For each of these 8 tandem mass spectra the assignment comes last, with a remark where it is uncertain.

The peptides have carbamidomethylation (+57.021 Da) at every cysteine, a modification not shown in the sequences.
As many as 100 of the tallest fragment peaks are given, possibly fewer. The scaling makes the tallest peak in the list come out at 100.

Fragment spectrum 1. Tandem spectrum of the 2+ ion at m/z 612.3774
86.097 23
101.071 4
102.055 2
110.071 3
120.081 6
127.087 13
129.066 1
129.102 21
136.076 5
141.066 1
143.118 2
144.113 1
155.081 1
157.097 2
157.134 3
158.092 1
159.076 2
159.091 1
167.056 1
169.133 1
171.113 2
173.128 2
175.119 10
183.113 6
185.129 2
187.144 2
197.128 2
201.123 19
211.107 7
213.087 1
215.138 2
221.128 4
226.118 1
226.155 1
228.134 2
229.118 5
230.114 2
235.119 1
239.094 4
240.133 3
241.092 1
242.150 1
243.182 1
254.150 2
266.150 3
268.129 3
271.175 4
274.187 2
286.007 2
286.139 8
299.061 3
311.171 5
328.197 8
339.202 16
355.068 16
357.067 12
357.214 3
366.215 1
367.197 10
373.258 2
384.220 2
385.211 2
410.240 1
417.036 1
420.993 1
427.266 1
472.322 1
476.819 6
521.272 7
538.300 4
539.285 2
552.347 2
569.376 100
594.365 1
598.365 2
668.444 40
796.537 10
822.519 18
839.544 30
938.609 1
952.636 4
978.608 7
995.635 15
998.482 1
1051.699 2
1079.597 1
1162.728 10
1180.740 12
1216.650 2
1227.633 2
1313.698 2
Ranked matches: no peptide assigned

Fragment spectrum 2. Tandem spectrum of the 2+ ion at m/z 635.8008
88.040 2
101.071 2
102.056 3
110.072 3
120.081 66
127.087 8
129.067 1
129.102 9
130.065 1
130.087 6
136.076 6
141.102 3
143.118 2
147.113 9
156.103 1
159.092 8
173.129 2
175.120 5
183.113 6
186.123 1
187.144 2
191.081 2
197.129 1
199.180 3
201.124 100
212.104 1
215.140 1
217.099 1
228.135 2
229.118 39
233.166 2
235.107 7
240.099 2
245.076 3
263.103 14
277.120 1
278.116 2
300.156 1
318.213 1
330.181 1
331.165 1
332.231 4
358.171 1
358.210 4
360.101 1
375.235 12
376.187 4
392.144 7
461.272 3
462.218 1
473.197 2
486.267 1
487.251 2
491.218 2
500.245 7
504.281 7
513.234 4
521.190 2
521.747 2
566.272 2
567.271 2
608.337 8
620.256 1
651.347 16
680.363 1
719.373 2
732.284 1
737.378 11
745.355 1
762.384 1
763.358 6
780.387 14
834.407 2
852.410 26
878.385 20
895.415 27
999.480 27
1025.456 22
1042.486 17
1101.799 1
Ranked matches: not identified

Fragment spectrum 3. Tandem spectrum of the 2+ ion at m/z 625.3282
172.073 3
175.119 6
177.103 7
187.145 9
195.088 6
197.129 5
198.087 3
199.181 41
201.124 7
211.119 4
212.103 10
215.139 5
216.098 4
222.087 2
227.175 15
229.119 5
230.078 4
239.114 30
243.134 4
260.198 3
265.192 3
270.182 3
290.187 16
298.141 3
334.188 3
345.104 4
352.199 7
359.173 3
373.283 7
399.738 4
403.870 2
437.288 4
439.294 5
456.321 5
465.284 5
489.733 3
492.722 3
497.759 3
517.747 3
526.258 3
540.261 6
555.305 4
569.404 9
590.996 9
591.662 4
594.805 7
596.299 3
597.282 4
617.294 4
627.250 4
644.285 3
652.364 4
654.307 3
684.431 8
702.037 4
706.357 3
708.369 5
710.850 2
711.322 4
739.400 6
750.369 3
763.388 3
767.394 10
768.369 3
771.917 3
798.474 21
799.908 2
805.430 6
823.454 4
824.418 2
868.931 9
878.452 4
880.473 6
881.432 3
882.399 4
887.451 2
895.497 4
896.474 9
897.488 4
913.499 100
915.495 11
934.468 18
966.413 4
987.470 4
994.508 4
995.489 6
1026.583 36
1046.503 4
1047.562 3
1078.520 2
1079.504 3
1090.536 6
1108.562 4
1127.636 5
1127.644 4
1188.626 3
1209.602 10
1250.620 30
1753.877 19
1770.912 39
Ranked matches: no reliable match

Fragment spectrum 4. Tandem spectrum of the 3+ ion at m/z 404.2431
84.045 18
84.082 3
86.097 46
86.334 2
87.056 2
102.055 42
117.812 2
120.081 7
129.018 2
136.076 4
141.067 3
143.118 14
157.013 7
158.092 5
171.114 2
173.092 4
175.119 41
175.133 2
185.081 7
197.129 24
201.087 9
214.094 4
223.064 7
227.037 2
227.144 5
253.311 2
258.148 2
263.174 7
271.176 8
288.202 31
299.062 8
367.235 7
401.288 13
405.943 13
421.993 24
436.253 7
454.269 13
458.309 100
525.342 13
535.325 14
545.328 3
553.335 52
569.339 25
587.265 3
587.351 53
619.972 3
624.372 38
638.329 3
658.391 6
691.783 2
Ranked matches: unknown

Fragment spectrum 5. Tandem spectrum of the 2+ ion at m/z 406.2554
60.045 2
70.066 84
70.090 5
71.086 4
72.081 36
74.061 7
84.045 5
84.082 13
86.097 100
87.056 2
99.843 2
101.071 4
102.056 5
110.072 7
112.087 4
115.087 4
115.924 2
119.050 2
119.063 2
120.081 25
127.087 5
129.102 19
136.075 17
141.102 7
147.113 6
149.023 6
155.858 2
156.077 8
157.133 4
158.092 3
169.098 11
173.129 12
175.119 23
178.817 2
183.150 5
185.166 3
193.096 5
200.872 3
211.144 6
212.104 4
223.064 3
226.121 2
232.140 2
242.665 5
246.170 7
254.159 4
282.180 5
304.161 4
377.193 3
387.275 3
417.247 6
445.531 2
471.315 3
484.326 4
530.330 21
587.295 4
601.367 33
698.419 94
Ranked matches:
- LPALLER (95%)
Peak labels: imm. L/I at 86.097, y6 at 698.419, imm. P at 70.066, y5 at 601.367, y1 at 175.119, y4 at 530.330, internal PA at 169.098, internal PA-CO at 141.102, y3 at 417.247, b2 at 211.144, b3 at 282.180, imm. E at 102.056, a2 at 183.150, imm. E-H2O at 84.045, y2 at 304.161, imm. R-NH3 at 112.087, y1-NH3 at 158.092

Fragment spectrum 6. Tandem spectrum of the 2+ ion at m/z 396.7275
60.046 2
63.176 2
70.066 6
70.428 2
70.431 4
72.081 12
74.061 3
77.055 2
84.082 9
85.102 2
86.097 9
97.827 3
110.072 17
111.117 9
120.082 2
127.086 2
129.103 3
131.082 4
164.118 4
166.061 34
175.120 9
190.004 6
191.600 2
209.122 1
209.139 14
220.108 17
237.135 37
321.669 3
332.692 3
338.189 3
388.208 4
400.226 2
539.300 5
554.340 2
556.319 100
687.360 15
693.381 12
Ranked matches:
- VHPNGIR (25%)
Peak labels: y5 at 556.319, b2 at 237.135, imm. H at 110.072, a2 at 209.139, y6 at 693.381, imm. V at 72.081, imm. L/I at 86.097, y1 at 175.120, imm. P at 70.066, y5-NH3 at 539.300, prec-NH3^2+ at 388.208

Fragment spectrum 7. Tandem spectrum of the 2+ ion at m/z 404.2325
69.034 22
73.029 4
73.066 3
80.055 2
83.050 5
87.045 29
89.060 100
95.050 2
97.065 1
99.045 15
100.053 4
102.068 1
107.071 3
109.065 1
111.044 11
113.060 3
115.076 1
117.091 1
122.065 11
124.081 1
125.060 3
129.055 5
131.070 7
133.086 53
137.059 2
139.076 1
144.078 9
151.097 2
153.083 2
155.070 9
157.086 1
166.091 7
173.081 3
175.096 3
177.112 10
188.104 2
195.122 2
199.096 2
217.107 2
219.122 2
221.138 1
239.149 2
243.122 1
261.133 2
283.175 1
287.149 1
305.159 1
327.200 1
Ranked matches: unknown

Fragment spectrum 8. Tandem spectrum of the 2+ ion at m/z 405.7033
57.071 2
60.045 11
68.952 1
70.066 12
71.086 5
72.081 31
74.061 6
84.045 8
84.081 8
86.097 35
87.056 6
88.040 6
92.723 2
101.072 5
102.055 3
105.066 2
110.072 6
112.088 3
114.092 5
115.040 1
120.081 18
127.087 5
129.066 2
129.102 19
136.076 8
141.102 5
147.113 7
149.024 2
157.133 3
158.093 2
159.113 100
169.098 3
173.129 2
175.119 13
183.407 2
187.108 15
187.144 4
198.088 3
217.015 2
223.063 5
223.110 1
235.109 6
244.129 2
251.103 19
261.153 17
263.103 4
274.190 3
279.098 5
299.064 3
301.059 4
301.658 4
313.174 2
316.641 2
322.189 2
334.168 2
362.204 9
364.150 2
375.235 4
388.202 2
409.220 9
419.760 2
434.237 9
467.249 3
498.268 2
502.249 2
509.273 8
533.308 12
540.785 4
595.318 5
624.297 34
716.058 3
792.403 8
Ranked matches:
- SVDFTNK (75%)
Peak labels: a2 at 159.113, y5 at 624.297, imm. V at 72.081, y1-H2O at 129.102, imm. F at 120.081, y2 at 261.153, b2 at 187.108, a1 at 60.045, y3 at 362.204, y4 at 509.273, imm. K-NH3 at 84.081, y1 at 147.113, imm. N at 87.056, imm. T at 74.061, imm. D at 88.040, internal DF-CO at 235.109, internal DF at 263.103, b2-H2O at 169.098, internal DFT at 364.150, y2-NH3 at 244.129

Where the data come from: The sample comes from Pseudomonas aeruginosa BWHPSA046. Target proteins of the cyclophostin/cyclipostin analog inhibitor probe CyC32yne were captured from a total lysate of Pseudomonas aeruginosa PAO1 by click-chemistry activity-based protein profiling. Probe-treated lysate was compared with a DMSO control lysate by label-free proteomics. Enzyme used for proteolysis: trypsin. Instrument: Q Exactive Plus. Multiply charged fragments may be listed at their singly charged m/z, since the data were charge-deconvoluted.